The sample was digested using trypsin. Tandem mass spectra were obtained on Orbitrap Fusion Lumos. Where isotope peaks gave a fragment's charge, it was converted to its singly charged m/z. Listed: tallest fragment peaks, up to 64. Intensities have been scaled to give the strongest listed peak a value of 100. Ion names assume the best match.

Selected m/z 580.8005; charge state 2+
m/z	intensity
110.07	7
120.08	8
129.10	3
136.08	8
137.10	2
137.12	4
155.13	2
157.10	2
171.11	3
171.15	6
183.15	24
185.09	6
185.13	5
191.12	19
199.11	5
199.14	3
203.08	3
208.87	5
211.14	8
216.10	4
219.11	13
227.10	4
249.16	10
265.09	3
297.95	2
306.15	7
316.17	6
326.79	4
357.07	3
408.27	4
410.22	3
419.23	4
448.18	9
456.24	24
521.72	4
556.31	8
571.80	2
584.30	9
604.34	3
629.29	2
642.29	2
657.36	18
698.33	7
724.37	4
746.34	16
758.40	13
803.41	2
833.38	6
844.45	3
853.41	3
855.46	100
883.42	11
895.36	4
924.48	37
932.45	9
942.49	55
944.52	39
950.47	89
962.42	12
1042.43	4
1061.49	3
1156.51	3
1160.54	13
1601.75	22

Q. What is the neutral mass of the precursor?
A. It is 1159.586 Da, since (m/z − 1.00728) × 2 gives that value.

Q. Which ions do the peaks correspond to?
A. F immonium = 120.08 | y1 = 185.13 | a2 = 191.12 | b2 = 219.11 | b3 = 306.15 | y8-H2O²⁺ = 419.23 | y5 = 556.31 | y6 = 657.36 | y7 = 758.40 | y8 = 855.46 | y9-H2O = 924.48 | y9 = 942.49

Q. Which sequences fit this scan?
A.
1. AFSPTTVNTGR[Label:13C(6)15N(4)]: almost certain

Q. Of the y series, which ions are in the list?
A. y1, y5, y6, y7, y8 and y9.